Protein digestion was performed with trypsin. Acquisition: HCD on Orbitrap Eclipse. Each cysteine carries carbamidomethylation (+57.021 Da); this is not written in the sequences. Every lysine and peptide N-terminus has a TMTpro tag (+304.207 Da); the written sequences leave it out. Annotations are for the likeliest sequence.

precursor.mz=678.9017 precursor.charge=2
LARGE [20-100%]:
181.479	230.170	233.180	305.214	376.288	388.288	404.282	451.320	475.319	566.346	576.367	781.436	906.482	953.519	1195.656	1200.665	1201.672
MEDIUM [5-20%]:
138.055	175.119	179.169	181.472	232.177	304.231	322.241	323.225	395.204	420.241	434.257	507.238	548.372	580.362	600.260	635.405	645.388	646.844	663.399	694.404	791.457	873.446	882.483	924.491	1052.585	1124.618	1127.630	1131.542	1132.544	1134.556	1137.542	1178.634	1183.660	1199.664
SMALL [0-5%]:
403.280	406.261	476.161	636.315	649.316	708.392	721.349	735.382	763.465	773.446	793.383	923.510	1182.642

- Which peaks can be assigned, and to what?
  y1+ +K at 451.320, y2+ +D at 566.346, y3+ +Q at 694.404, y4+ +S at 781.436, y5+ +T at 882.483, y6+ +A at 953.519, b1+ +V at 404.282, b2+ +A at 475.319, b3+ +T at 576.367, b4+ +S at 663.399, b5+ +Q at 791.457, b6+ +D at 906.482, b4-H2O+ at 645.388, b5-H2O+ at 773.446, a1+ at 376.288, a3+ at 548.372, a4+ at 635.405, a5+ at 763.465, cleaved tag at 305.214

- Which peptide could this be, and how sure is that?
  VATSQDK
Estimated confidence: very strong